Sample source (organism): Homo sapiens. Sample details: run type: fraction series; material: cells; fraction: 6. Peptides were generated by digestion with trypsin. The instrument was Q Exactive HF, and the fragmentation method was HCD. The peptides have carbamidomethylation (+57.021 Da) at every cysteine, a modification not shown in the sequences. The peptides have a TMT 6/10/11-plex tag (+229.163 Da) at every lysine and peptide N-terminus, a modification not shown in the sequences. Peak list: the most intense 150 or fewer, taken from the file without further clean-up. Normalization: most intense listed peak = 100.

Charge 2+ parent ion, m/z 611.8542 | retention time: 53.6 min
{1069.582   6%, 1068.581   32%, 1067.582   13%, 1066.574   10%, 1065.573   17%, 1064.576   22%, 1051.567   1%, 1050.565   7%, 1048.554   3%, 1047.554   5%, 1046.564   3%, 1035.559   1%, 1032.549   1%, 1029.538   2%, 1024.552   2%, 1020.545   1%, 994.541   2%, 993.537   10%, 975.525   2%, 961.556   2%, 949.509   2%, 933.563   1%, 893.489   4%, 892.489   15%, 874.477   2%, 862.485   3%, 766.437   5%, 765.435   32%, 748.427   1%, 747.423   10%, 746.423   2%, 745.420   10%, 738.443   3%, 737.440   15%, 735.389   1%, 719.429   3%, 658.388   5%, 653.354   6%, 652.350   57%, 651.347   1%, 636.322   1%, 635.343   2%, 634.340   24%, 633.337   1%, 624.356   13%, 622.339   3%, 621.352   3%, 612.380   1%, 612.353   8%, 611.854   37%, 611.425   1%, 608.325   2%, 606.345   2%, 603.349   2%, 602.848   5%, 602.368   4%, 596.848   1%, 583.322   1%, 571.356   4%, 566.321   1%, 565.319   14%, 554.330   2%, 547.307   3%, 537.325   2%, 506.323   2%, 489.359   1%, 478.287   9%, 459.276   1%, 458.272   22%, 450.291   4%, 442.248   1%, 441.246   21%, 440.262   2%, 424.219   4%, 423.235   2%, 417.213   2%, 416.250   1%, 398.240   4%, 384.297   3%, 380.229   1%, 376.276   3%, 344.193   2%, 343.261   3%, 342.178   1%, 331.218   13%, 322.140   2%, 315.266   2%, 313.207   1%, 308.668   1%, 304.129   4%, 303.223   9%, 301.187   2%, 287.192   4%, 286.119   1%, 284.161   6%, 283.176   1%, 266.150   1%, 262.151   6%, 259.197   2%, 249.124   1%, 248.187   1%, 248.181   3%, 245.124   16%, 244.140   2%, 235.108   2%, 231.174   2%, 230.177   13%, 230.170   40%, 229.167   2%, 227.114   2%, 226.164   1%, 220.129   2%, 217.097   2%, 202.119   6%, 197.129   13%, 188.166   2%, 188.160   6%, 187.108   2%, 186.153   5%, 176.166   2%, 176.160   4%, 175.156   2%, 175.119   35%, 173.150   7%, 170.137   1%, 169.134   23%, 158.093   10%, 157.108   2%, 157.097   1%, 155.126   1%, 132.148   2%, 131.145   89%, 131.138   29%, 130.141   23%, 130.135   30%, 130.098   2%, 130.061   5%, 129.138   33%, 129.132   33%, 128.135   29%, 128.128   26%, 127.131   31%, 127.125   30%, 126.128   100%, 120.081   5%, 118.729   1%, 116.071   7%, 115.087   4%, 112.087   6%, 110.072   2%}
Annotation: 175.119 y1 +R | 262.151 y2 +S | 458.272 y4 +PV | 571.356 y5 +I | 658.388 y6 +S | 745.420 y7 +S | 892.489 y8 +F | 331.218 b1 +T | 478.287 b2 +F | 565.319 b3 +S | 652.350 b4 +S | 765.435 b5 +I | 862.485 b6 +P | 961.556 b7 +V | 157.108 y1-H2O | 158.093 y1-NH3 | 244.140 y2-H2O | 245.124 y2-NH3 | 344.193 y3-NH3 | 440.262 y4-H2O | 441.246 y4-NH3 | 554.330 y5-NH3 | 874.477 y8-H2O | 547.307 b3-H2O | 634.340 b4-H2O | 747.423 b5-H2O | 303.223 a1 | 450.291 a2 | 537.325 a3 | 624.356 a4 | 737.440 a5 | 933.563 a7 | 602.848 p-H2O^2 | 611.854 p^2 | 169.134 internal PV-CO | 187.108 internal VS | 197.129 internal PV | 217.097 internal FS-H2O | 235.108 internal FS | 266.150 internal PVS-H2O | 284.161 internal PVS | 304.129 internal FSS-H2O | 322.140 internal FSS | 112.087 imm(R-NH3) | 120.081 imm(F) | 230.170 tag ion | 126.128 reporter | 127.125 reporter | 127.131 reporter | 128.128 reporter | 128.135 reporter | 129.132 reporter | 129.138 reporter | 130.135 reporter | 130.141 reporter | 131.138 reporter | 131.145 reporter | 132.148 reporter+i | 170.137 internal PV-CO+i | 231.174 tag ion+i | 442.248 y4-NH3+i | 459.276 y4+i | 566.321 b3+i | 603.349 p-H2O^2+i | 612.353 p^2+i | 635.343 b4-H2O+i | 653.354 b4+i | 738.443 a5+i | 746.423 y7+i | 748.427 b5-H2O+i | 766.437 b5+i | 893.489 y8+i
Peptide call: TFSSIPVSR - 99%
Modifications: only the fixed ones
Chemical formula: C52[13C]4H92N13[15N]O16
Theoretical neutral mass: 1221.6920 Da
Precursor mass error: +1.5 ppm
Protein match: Cytoplasmic dynein 1 heavy chain 1 (DYNC1H1, Q14204)
Location: 4160-4168
Measured neutral mass: 1221.694 Da
Order taken from the database: none